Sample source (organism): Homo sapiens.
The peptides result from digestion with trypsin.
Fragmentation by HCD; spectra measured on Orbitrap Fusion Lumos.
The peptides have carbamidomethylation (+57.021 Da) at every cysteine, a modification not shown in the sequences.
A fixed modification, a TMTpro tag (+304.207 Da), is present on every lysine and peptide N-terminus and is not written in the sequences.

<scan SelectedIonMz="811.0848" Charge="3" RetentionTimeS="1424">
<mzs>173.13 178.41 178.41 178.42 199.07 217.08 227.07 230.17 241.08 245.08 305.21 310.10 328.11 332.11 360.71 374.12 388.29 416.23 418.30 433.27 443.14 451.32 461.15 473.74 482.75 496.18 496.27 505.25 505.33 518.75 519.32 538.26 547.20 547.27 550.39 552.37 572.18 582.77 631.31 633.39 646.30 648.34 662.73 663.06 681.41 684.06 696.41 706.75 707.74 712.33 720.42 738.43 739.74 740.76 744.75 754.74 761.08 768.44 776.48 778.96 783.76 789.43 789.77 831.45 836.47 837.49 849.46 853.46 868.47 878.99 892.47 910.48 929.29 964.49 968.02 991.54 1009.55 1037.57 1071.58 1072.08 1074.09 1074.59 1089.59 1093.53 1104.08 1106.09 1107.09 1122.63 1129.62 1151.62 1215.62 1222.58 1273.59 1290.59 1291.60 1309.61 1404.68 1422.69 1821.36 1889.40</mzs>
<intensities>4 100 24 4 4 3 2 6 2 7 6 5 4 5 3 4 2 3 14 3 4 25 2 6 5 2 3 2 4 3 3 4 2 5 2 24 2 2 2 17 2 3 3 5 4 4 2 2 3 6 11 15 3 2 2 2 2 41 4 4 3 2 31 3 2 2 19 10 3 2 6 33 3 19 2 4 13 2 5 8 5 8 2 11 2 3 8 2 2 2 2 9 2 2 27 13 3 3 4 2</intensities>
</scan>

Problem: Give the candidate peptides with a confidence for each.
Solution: {"ISQSEDEESIVGDGETK": "99%"}

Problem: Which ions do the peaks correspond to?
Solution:
mz,ion
199.07,internal SE-H2O
217.08,internal SE
227.07,internal ED-H2O
245.08,internal ED
305.21,whole tag
332.11,internal SED
360.71,y4-H2O²⁺
374.12,internal EDE
418.30,b1
451.32,y1
461.15,internal SEDE
496.27,y7-H2O²⁺
505.33,b2
552.37,y2
633.39,b3
681.41,y3
720.42,b4
738.43,y4
831.45,b5-H2O
849.46,b5
853.46,y5
892.47,y6-H2O
910.48,y6
964.49,b6
991.54,y7-H2O
1009.55,y7
1093.53,b7
1122.63,y8
1222.58,b8
1291.60,b9-H2O
1309.61,b9
1404.68,b10-H2O
1422.69,b10

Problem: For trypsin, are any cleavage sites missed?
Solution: No, none.

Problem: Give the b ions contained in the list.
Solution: b1, b2, b3, b4, b5, b6, b7, b8, b9 and b10.

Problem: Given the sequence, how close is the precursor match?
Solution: The calculated value is m/z 811.0826, and the resulting error is +2.7 ppm.